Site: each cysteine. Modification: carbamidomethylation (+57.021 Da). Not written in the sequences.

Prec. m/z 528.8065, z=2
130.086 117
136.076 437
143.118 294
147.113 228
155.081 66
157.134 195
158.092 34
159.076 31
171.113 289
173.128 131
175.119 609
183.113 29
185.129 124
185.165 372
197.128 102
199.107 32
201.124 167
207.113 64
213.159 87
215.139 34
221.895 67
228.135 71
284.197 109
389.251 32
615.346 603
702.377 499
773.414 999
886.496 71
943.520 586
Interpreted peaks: 143.118 a2+; 157.134 internal IA-CO; 158.092 y1-NH3+; 159.076 internal AS; 171.113 b2+; 175.119 y1+; 185.129 internal IA; 197.128 internal TI-H2O; 215.139 internal TI; 284.197 b3+; 389.251 y3+; 615.346 y5+; 702.377 y6+; 773.414 y7+; 886.496 y8+; 943.520 y9+
Proposed sequence: IGIASPETIR, probability 99%
Molecular formula: C46H81N13O15
Share of listed intensity explained: 71%
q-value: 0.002
Neutral mass: 1055.598 Da
Stretches of unproven order: P6-E7, T8-I9

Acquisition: Cleaved with trypsin. The instrument in this experiment was Q Exactive.